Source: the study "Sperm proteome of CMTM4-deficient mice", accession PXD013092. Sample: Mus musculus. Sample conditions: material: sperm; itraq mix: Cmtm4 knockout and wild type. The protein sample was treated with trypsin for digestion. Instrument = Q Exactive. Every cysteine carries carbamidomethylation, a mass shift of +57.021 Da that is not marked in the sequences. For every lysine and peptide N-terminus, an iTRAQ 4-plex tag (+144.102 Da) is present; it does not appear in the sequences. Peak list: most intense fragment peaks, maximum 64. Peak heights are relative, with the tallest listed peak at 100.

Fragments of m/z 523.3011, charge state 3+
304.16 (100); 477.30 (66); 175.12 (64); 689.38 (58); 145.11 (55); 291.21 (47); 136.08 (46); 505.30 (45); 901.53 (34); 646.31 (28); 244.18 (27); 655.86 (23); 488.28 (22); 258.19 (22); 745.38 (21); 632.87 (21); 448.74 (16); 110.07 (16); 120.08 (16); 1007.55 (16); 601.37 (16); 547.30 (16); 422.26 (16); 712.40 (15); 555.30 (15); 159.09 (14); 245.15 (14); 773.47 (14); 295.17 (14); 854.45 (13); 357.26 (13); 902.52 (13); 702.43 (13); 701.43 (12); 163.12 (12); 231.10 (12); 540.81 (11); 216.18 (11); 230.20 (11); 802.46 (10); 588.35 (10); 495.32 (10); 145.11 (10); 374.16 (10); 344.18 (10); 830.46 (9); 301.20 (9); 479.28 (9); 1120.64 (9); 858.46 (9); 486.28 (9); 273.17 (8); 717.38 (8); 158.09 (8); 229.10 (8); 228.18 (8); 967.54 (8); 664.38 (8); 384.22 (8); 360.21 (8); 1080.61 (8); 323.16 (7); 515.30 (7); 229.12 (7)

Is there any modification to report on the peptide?
None to report.

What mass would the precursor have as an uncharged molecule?
A neutral mass of 1566.881 Da follows from (m/z − 1.00728) × 3.

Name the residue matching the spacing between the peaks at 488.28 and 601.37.
The two peaks differ by 113.09; this matches leucine or isoleucine (L/I), residue mass 113.08.

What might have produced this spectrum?
ITELLYKDER
Confidence: 99%

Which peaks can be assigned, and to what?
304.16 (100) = y2; 477.30 (66) = unassigned; 175.12 (64) = y1; 689.38 (58) = unassigned; 145.11 (55) = whole tag; 291.21 (47) = unassigned; 136.08 (46) = imm Y; 505.30 (45) = unassigned; 901.53 (34) = unassigned; 646.31 (28) = unassigned; 244.18 (27) = unassigned; 655.86 (23) = y9^2; 488.28 (22) = b3; 258.19 (22) = b1; 745.38 (21) = unassigned; 632.87 (21) = b8^2; 448.74 (16) = unassigned; 110.07 (16) = unassigned; 120.08 (16) = unassigned; 1007.55 (16) = unassigned; 601.37 (16) = b4; 547.30 (16) = unassigned; 422.26 (16) = unassigned; 712.40 (15) = unassigned; 555.30 (15) = unassigned; 159.09 (14) = unassigned; 245.15 (14) = unassigned; 773.47 (14) = unassigned; 295.17 (14) = unassigned; 854.45 (13) = y5; 357.26 (13) = unassigned; 902.52 (13) = unassigned; 702.43 (13) = unassigned; 701.43 (12) = unassigned; 163.12 (12) = unassigned; 231.10 (12) = unassigned; 540.81 (11) = y7^2; 216.18 (11) = unassigned; 230.20 (11) = a1; 802.46 (10) = unassigned; 588.35 (10) = unassigned; 495.32 (10) = unassigned; 145.11 (10) = unassigned; 374.16 (10) = unassigned; 344.18 (10) = internal TEL; 830.46 (9) = unassigned; 301.20 (9) = unassigned; 479.28 (9) = unassigned; 1120.64 (9) = unassigned; 858.46 (9) = unassigned; 486.28 (9) = unassigned; 273.17 (8) = unassigned; 717.38 (8) = unassigned; 158.09 (8) = y1-17; 229.10 (8) = unassigned; 228.18 (8) = unassigned; 967.54 (8) = y6; 664.38 (8) = internal LYKD; 384.22 (8) = unassigned; 360.21 (8) = unassigned; 1080.61 (8) = y7; 323.16 (7) = unassigned; 515.30 (7) = unassigned; 229.12 (7) = unassigned